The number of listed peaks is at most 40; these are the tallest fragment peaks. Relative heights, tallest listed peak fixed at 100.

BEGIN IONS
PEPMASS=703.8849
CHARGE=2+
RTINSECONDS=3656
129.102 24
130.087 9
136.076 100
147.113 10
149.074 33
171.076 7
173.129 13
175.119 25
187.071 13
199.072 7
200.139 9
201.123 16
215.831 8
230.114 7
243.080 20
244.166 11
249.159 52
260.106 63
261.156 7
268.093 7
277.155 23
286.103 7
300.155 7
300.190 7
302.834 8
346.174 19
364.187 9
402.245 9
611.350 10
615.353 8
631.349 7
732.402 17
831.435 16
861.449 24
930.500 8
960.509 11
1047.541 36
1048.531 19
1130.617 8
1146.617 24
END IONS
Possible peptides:
#1 YLSLVTQNNLNK 0.99
Modifications: none
Chemical formula: C62H103N17O20
Calculated mass: 1405.7565 Da
Cleavages seen: 6 of 11
Neutral mass: 1405.755 Da
Peptide ends: one end was not made by the enzyme
Residues whose order the peaks leave open: Y1-L2, T6-L10
Fragment assignments: 136.076: imm Y, 249.159: a2, 129.102: y1-18, 1146.617: b10, 277.155: b2, 346.174: b3-18, 831.435: y7, 147.113: y1, 364.187: b3, 130.087: y1-17, 1130.617: y10, 930.500: y8, 261.156: y2, 300.190: int SLV

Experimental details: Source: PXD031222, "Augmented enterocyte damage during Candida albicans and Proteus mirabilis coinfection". Organisms in this study: Candida albicans and Proteus mirabilis HI4320. Sample conditions: strain: HI4320; medium: KBM cell culture medium; treatment: none (unconditioned medium); time: 5 h. Cleavage enzyme: trypsin. The instrument used was Q Exactive HF.